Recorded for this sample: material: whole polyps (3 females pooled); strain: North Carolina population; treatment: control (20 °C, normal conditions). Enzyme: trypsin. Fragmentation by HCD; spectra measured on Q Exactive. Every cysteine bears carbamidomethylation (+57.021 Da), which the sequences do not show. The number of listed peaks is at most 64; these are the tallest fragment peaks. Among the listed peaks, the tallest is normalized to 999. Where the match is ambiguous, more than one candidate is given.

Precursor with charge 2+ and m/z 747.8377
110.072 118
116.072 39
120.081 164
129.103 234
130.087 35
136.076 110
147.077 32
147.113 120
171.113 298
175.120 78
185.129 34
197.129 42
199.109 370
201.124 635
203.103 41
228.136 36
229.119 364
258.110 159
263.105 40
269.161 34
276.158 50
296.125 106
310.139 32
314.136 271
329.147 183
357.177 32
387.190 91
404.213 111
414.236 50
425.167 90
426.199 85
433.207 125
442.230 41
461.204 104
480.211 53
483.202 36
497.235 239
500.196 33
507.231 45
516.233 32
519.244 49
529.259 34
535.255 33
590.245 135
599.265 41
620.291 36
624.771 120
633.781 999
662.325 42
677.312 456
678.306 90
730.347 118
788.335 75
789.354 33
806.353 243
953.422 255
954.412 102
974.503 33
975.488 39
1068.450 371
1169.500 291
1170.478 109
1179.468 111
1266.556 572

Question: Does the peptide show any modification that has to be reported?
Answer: No modification to report.

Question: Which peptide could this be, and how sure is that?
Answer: VEPTDFEGTDQEK
Confidence: confident

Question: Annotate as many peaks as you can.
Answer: 147.113 is y(1) | 276.158 is y(2) | 404.213 is y(3) | 519.244 is y(4) | 620.291 is y(5) | 677.312 is y(6) | 806.353 is y(7) | 953.422 is y(8) | 1068.450 is y(9) | 1169.500 is y(10) | 1266.556 is y(11) | 633.781 is y(11)(2+) | 229.119 is b(2) | 129.103 is y(1)-H2O | 130.087 is y(1)-NH3 | 387.190 is y(3)-NH3 | 788.335 is y(7)-H2O | 624.771 is y(11)-H2O(2+) | 201.124 is a(2) | 171.113 is PT-CO internal | 199.109 is PT internal | 258.110 is QE internal | 263.105 is DF internal | 296.125 is PTD-H2O internal | 314.136 is PTD internal | 461.204 is PTDF internal | 590.245 is PTDFE internal | 120.081 is Imm-F

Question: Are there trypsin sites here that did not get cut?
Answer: The peptide contains none.

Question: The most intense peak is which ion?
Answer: m/z 633.781 represents y(11)(2+), namely the last 11 residues (PTDFEGTDQEK), charge 2+.